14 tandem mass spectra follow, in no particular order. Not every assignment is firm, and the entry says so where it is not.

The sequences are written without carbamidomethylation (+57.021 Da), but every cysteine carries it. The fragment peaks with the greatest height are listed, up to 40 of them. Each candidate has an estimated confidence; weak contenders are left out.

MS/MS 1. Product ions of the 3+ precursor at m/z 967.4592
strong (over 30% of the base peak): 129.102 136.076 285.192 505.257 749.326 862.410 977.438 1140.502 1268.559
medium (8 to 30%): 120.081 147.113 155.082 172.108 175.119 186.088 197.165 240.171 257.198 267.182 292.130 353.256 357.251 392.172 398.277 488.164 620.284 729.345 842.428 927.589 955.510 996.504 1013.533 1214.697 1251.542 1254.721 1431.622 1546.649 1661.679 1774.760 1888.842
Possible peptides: {"[Acetyl]-KIIN[Deamidated]EDEKIIDDYQYDIEDLCGR": 0.70, "[Acetyl]-KIINEDEKIIDDYQYDIEDLCGR as its M+1 isotope": 0.25}
Either deamidation, or the instrument picked a heavier isotope.
Ions assigned, assuming the first: 136.076 immonium Y, 175.119 y1, 292.130 int(YQ), 392.172 y3, 505.257 y4, 620.284 y5, 749.326 y6, 862.410 y7, 977.438 y8, 1140.502 y9, 1251.542 y10-NH3, 1268.559 y10, 1431.622 y11, 1546.649 y12, 1661.679 y13, 1774.760 y14

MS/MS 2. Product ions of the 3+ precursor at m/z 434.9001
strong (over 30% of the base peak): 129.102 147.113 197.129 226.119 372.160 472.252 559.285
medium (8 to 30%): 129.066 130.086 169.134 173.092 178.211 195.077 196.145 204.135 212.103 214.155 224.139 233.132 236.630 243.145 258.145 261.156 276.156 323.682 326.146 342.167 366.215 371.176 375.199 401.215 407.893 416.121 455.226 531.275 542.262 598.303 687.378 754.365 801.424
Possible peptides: {"QIM[Oxidation]LNKSPNNK": 0.99}
Calculated mass: 1301.6762 Da; Stretches of unproven order: Q1-I2, M3-L4
Ions assigned: 129.102 y1-H2O, 130.086 y1-NH3, 147.113 y1, 212.103 int(PN), 214.155 a2, 224.139 b2-H2O, 236.630 y4++, 243.145 y2-H2O, 261.156 y2, 326.146 int(PNN), 371.176 b3-H2O, 372.160 b3-NH3, 375.199 y3, 401.215 y7++, 455.226 y4-NH3, 472.252 y4, 531.275 y9++, 542.262 y5-NH3, 559.285 y5, 598.303 b5-H2O, 687.378 y6, 801.424 y7

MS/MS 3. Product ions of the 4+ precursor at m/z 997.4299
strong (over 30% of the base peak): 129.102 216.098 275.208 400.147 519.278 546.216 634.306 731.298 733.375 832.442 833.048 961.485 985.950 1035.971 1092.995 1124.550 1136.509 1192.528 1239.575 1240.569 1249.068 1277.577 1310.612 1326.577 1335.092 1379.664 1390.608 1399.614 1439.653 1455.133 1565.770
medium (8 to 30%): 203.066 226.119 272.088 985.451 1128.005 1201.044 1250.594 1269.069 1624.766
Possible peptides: none found

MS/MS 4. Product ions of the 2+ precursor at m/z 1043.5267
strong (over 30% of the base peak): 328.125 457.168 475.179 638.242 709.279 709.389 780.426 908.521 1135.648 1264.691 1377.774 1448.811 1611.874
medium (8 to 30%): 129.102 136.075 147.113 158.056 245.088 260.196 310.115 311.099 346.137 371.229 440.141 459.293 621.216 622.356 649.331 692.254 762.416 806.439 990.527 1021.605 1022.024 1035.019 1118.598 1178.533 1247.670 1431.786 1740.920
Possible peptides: {"[Acetyl]-N[Deamidated]STEYAIENLKASYAQIK": 0.99}
Calculated mass: 2085.0266 Da; Stretches of unproven order: N1-T3, A15-Q16
Ions assigned: 129.102 y1-H2O, 136.075 immonium Y, 147.113 y1, 260.196 y2, 371.229 y3-NH3, 459.293 y4, 622.356 y5, 709.389 y6, 762.416 y7-H2O, 780.426 y7, 806.439 y14++, 908.521 y8, 1021.605 y9, 1135.648 y10, 1178.533 b10, 1247.670 y11-NH3, 1264.691 y11, 1377.774 y12, 1431.786 y13-NH3, 1448.811 y13, 1611.874 y14, 1740.920 y15

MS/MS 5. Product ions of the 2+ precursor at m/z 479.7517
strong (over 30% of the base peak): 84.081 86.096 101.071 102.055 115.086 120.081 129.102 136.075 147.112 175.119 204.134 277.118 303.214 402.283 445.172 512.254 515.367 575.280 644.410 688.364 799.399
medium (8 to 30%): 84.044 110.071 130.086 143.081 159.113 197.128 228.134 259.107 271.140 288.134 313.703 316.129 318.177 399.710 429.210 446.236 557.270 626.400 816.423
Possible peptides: {"[Acetyl]-VQIEQNGK as its M+1 isotope": 0.90}
Calculated mass: 956.4927 Da; Stretches of unproven order: none
Ions assigned: 84.044 immonium E-H2O, 84.081 immonium K-NH3, 86.096 immonium L/I, 101.071 immonium Q, 102.055 immonium E, 129.102 y1-H2O, 130.086 y1-NH3, 147.112 y1, 204.134 y2, 318.177 y3, 399.710 y7-H2O++, 429.210 y4-NH3, 446.236 y4, 557.270 y5-H2O, 575.280 y5, 688.364 y6, 799.399 y7-NH3, 816.423 y7

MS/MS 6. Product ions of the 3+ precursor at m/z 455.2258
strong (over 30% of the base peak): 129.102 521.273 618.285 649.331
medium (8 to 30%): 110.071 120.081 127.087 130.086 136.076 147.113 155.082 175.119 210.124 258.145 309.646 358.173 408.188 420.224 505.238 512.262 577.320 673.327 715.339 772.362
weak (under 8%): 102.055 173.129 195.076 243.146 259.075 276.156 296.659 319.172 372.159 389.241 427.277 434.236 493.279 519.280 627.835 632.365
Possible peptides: unidentified

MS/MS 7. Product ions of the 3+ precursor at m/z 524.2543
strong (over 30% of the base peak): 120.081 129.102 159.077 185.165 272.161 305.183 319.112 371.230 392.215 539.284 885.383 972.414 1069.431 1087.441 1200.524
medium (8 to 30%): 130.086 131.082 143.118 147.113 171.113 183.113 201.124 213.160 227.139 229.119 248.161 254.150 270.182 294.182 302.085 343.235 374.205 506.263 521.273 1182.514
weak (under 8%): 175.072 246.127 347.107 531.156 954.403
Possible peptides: unassigned

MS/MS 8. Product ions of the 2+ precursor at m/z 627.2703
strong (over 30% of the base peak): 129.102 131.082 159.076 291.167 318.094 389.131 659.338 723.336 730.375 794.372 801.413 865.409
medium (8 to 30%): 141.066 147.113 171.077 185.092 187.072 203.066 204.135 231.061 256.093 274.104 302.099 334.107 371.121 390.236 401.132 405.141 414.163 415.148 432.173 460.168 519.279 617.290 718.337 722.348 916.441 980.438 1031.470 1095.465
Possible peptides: unassigned

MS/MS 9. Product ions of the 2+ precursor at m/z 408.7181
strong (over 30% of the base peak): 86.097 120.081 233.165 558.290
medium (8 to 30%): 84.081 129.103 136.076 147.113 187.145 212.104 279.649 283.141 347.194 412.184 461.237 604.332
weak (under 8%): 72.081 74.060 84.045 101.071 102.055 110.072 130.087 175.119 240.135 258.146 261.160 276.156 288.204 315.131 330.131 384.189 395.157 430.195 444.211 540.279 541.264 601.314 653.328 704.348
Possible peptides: {"KEPNAQ[Deamidated]K as its M+1 isotope": 0.98}
Calculated mass: 814.4185 Da; Stretches of unproven order: K1-E2
Ions assigned: 84.045 immonium E-H2O, 84.081 immonium K-NH3, 102.055 immonium E, 129.103 y1-H2O, 130.087 y1-NH3, 147.113 y1, 240.135 b2-H2O, 258.146 b2, 276.156 y2, 279.649 y5++, 283.141 int(PNA), 315.131 int(NAQ[Deamidated]), 347.194 y3, 412.184 int(EPNA), 444.211 y4-NH3, 461.237 y4, 540.279 b5, 541.264 y5-NH3, 558.290 y5

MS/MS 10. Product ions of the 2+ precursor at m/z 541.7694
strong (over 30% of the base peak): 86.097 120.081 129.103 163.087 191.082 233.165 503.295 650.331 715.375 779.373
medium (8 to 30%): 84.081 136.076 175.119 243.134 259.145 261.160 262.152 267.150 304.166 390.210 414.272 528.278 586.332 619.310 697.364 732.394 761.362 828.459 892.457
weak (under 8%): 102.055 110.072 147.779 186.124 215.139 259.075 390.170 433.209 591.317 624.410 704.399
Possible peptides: {"[Acetyl]-FIEM[Oxidation]IQSR as its M+1 isotope": 0.90}
Calculated mass: 1080.5274 Da; Stretches of unproven order: none
Ions assigned: 86.097 immonium L/I, 102.055 immonium E, 120.081 immonium F, 175.119 y1, 215.139 int(IE-CO), 243.134 int(IE), 262.152 y2, 390.170 int(IEM[Oxidation]), 390.210 y3, 503.295 y4, 586.332 y5-CH4SO, 650.331 y5, 715.375 y6-CH4SO, 761.362 y6-H2O, 779.373 y6, 828.459 y7-CH4SO, 892.457 y7

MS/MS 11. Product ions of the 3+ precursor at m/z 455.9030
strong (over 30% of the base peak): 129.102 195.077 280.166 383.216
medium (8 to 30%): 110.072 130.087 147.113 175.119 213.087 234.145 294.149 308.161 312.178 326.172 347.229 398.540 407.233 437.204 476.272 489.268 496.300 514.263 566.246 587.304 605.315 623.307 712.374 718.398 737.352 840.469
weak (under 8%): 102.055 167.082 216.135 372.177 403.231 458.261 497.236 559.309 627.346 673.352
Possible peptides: {"KQEQINSEIM[Oxidation]K as its M+2 isotope": 0.99}
Calculated mass: 1362.6813 Da; Stretches of unproven order: K1-Q4, S7-E8
Ions assigned: 102.055 immonium E, 129.102 y1-H2O, 130.087 y1-NH3, 147.113 y1, 294.149 y2, 407.233 y3, 497.236 b4-NH3, 514.263 b4, 559.309 y5-CH4SO, 623.307 y5, 627.346 b5, 673.352 y6-CH4SO, 737.352 y6

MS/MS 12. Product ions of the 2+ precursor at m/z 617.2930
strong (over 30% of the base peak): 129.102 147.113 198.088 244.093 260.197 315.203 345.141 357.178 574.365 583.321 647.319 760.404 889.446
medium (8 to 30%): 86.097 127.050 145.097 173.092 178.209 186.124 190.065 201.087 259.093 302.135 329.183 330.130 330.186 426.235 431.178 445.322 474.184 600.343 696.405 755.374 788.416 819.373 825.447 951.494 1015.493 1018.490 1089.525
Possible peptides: {"[Acetyl]-TAEELGM[Oxidation]QPAK as its M+1 isotope": 0.99}
Calculated mass: 1231.5755 Da; Stretches of unproven order: G6-Q8, P9-A10
Ions assigned: 86.097 immonium L/I, 129.102 y1-H2O, 147.113 y1, 315.203 y3, 330.130 int(AEE), 426.235 y4-NH3, 583.321 y6-CH4SO, 647.319 y6, 696.405 y7-CH4SO, 760.404 y7, 825.447 y8-CH4SO, 889.446 y8, 1018.490 y9, 1089.525 y10

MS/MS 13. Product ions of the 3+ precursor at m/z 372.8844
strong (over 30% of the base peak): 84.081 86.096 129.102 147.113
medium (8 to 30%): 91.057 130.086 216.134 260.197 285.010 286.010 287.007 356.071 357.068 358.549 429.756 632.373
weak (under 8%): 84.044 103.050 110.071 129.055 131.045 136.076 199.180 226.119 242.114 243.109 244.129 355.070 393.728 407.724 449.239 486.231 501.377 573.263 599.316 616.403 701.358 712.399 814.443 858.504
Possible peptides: {"[Acetyl]-SKNQDKIIK as its M+1 isotope": 0.90}
Calculated mass: 1114.6346 Da; Stretches of unproven order: S1-K2, N3-Q4, K6-I7
Ions assigned: 84.044 immonium Q-NH3, 84.081 immonium K-NH3, 86.096 immonium L/I, 129.102 y1-H2O, 130.086 y1-NH3, 147.113 y1, 242.114 b4-NH3++, 260.197 y2, 429.756 y7++, 486.231 int(KNQD), 501.377 y4, 616.403 y5, 858.504 y7

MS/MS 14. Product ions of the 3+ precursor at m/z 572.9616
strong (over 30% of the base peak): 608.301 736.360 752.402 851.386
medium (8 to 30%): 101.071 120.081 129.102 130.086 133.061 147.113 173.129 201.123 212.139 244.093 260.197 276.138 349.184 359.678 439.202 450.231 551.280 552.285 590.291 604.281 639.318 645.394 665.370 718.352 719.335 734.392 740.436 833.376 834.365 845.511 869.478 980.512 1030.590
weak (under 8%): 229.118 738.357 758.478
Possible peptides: {"M[Oxidation]KYILSIDQGTTSSR as its M+1 isotope": 0.99}
Calculated mass: 1714.8560 Da; Stretches of unproven order: M1-K2, S13-R15
Ions assigned: 101.071 immonium Q, 173.129 int(LS-CO), 201.123 int(LS), 212.139 b2-CH4SO, 229.118 int(ID), 244.093 int(DQ), 276.138 b2, 349.184 y3, 359.678 y7-H2O++, 439.202 b3, 450.231 y4, 551.280 y5, 552.285 b4, 590.291 y6-H2O, 608.301 y6, 665.370 b5, 718.352 y7-H2O, 719.335 y7-NH3, 734.392 b6-H2O, 736.360 y7, 752.402 b6, 833.376 y8-H2O, 834.365 y8-NH3, 851.386 y8, 980.512 b8

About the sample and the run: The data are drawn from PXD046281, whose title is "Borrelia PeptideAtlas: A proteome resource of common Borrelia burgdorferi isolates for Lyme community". Derived from Borreliella burgdorferi. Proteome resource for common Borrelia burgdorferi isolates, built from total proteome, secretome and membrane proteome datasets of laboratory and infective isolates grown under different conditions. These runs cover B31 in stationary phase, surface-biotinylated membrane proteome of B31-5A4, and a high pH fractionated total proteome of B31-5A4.